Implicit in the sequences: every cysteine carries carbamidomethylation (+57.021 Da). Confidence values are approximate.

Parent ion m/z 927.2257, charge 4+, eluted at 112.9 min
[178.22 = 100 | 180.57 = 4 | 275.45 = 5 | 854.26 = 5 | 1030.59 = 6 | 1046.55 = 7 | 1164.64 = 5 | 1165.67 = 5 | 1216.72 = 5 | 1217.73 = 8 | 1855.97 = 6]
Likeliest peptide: ESEILPEM[+15.9949]ASQFPEEILLASCVSVWK[+114.0429]TAAVLK
How sure: 40%
Alternative assignments: ESEILPEM[+15.9949]ASQFPEEILLASCVSVWKTAAVLK[+114.0429], probability 15%
Labelled peaks (top candidate): [(1030.59, "y8"), (1164.64, "y20++"), (1216.72, "y10"), (1217.73, "y10 iso1")]

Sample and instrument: The biological source of the sample is Homo sapiens. Sample conditions: strain: HEK293T; material: cells; genotype: mysterin wild type overexpression; extract: K-ε-GG ubiquitin remnant peptide enrichment. The peptides come from proteins digested with trypsin. Precursors were fragmented using HCD; instrument: Orbitrap Fusion Lumos.